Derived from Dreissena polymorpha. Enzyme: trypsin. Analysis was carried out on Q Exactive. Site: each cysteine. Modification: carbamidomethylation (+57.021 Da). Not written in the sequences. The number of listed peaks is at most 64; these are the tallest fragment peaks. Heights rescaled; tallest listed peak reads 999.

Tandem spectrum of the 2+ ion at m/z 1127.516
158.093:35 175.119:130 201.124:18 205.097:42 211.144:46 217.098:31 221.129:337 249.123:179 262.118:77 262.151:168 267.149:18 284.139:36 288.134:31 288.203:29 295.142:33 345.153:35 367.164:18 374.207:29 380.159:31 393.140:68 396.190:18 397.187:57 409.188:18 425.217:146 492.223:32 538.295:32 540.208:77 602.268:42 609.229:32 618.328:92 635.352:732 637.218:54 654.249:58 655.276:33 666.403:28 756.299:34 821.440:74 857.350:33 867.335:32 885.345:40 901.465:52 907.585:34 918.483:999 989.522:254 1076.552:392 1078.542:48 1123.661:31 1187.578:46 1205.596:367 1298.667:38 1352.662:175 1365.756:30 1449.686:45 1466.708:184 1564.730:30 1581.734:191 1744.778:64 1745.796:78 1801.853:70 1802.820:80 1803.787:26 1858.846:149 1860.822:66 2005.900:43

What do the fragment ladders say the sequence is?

Given a precursor m/z of 1127.516 and a charge of 2+, the neutral mass equals 2253.017 Da.

Reading from the C-terminal end, the y series starts at water plus a proton (19.018):
y1 175.119: +156.101 = R
y2 262.151: +87.032 = S
y3 425.217: +163.066 = Y
y4 538.295: +113.078 = L/I
y5 635.352: +97.057 = P
y7 918.483: +283.131 = maybe P + W; order not shown
y8 989.522: +71.039 = A
y9 1076.552: +87.030 = S
y10 1205.596: +129.044 = E
y11 1352.662: +147.066 = F
y12 1466.708: +114.046 = N
y13 1581.734: +115.026 = D
y(n) 1858.846: +277.112 = maybe N + Y; order not shown
y(n) 2005.900: +147.054 = F
From the final y ion to the full peptide (MH+): 248.12 = maybe F + T; order not shown

Here is the b series, read from the N-terminus and starting from a proton (1.007):
b2 249.123: +248.116 = maybe F + T; order not shown
b3 396.190: +147.067 = F

Sequence with mass gaps: (248.116 Da)F(277.112 Da)DNFESA(283.131 Da)PLYSR. L = Leu or Ile.

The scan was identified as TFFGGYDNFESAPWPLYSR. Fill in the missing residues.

Gap 248.116 -> TF (248.116)
Gap 277.112 -> GGY (277.106)
Gap 283.131 -> PW (283.132)
Its calculated mass is 2253.017 Da, and the precursor gives 2253.017.

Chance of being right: 99%
Fragment annotation: 158.093 is y1-NH3, 175.119 is y1, 205.097 is int. FG, 211.144 is int. PL, 221.129 is a2, 249.123 is b2, 262.118 is int. NF, 262.151 is y2, 267.149 is int. FF-CO, 284.139 is int. PW, 295.142 is int. FF, 374.207 is int. PLY, 393.140 is int. YDN, 396.190 is b3, 409.188 is int. FFGG, 425.217 is y3, 492.223 is b5-H2O, 538.295 is y4, 540.208 is int. YDNF, 618.328 is y5-NH3, 635.352 is y5, 885.345 is b8-NH3, 901.465 is y7-NH3, 918.483 is y7, 989.522 is y8, 1076.552 is y9, 1187.578 is y10-H2O, 1205.596 is y10, 1352.662 is y11, 1449.686 is y12-NH3, 1466.708 is y12, 1581.734 is y13, 1858.846 is y16, 2005.900 is y17